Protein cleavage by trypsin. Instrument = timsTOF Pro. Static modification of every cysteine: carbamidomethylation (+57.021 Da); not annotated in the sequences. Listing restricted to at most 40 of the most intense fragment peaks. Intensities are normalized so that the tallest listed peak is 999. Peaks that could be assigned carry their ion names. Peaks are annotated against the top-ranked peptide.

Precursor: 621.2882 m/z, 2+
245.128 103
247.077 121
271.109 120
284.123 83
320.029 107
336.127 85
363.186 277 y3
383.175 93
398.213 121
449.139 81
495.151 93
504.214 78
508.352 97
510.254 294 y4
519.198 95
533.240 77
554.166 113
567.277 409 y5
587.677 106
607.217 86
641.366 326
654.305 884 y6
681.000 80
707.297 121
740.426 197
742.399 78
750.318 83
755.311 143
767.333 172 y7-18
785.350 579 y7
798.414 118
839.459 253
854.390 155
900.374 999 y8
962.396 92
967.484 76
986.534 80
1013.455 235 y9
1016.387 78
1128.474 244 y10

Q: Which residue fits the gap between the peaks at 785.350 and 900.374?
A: The separation is 115.024, consistent with aspartate (D) at residue mass 115.027.

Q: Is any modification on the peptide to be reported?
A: None.

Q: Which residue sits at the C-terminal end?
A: The residue is lysine (K).

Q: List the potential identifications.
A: IDIDMSGFSEK - near certain, 99%

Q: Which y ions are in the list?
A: y3, y4, y5, y6, y7, y8, y9 and y10.

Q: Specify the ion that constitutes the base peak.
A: The ion observed at m/z 900.374 is y8. It represents the last 8 residues (DMSGFSEK), charge 1+.

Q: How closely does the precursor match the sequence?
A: Theory gives m/z 621.2896; the error is then -2.2 ppm.